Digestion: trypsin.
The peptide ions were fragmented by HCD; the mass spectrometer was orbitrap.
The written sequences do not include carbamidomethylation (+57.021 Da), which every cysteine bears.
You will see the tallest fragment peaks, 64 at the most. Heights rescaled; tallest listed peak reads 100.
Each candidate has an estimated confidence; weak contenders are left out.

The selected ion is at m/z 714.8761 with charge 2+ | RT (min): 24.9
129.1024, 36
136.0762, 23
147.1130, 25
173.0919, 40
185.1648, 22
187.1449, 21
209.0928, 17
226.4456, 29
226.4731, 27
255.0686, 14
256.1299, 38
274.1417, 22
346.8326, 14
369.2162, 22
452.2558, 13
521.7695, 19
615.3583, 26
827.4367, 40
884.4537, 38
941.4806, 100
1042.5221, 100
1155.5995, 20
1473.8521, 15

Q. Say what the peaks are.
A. {"173.0919": "b2", "256.1299": "b3-H2O", "274.1417": "b3", "369.2162": "b4-H2O", "521.7695": "y10++", "615.3583": "y5", "827.4367": "y7", "884.4537": "y8", "941.4806": "y9", "1042.5221": "y10", "1155.5995": "y11"}

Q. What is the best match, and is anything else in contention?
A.
  TATLTGGPDLQQAR - 99%

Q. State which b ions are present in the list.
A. b2 and b3.

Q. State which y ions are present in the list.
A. y5, y7, y8, y9, y10 and y11.